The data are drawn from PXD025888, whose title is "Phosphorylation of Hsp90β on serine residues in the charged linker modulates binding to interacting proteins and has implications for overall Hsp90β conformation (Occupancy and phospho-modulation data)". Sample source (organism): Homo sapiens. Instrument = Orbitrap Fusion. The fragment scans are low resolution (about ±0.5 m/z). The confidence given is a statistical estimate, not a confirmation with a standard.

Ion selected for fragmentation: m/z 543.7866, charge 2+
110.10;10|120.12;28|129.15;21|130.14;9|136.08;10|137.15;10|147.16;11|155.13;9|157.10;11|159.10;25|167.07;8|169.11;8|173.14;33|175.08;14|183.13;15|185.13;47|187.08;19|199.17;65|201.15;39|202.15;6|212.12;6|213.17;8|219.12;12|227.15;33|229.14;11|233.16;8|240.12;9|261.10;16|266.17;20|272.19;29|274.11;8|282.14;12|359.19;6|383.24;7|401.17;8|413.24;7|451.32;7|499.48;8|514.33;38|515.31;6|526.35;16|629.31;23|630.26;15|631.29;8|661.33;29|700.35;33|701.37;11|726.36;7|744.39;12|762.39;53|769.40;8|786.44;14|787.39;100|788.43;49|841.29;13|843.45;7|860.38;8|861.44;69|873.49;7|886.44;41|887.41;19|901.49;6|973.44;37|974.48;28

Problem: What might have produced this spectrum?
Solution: LSVSADLESR[Label:13C(6)15N(4)]
Confidence in the match: 99%

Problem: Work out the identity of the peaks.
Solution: y1 (185.13) | y3 (401.17) | y4 (514.33) | y5 (629.31) | y6 (700.35) | y7 (787.39) | y8 (886.44) | y9 (973.44) | b2 (201.15) | y1-H2O (167.07) | y3-H2O (383.24) | y7-H2O (769.40) | b2-H2O (183.13) | b3-H2O (282.14) | a2 (173.14) | a4 (359.19) | y2 or a3 (272.19) | y4 isotope (515.31) | y6 isotope (701.37) | y7 isotope (788.43) | y8 isotope (887.41) | y9 isotope (974.48)

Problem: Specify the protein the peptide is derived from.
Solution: ATP-binding cassette sub-family F member 3 (ABCF3, Q9NUQ8), residues 511 to 520.

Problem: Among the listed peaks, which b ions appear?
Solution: b2.

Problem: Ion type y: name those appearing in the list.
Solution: y1, y3, y4, y5, y6, y7, y8 and y9.

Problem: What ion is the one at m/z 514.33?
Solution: The m/z 514.33 peak is y4, meaning the last 4 residues (LESR), charge 1+.